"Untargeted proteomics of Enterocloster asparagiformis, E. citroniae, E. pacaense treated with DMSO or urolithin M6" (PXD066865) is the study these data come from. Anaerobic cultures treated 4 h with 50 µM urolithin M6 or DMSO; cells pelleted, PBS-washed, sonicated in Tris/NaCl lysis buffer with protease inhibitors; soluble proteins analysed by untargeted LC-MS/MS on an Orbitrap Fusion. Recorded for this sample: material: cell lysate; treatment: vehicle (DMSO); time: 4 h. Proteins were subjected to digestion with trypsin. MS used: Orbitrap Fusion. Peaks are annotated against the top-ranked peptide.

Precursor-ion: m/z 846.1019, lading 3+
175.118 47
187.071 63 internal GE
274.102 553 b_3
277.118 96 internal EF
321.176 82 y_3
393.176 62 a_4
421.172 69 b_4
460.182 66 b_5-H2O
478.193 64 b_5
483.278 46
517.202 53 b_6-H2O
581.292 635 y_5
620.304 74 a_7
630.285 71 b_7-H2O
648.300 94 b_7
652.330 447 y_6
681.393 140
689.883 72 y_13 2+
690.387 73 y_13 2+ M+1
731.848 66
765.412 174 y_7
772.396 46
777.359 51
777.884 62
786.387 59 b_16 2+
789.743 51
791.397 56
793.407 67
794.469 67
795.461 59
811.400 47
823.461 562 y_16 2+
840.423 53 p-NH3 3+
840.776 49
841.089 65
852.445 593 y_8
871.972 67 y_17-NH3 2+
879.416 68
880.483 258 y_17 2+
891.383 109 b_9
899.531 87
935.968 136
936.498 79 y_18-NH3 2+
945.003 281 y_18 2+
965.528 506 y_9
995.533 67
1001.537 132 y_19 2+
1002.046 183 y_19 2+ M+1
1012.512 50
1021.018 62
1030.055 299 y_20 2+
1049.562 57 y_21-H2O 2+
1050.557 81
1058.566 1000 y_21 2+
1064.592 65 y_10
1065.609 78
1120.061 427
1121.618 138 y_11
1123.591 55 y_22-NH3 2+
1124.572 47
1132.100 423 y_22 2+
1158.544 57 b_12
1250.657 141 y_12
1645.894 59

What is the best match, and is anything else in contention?
1. SGEFGGLENPGLKEGVISIAPYSSK, confident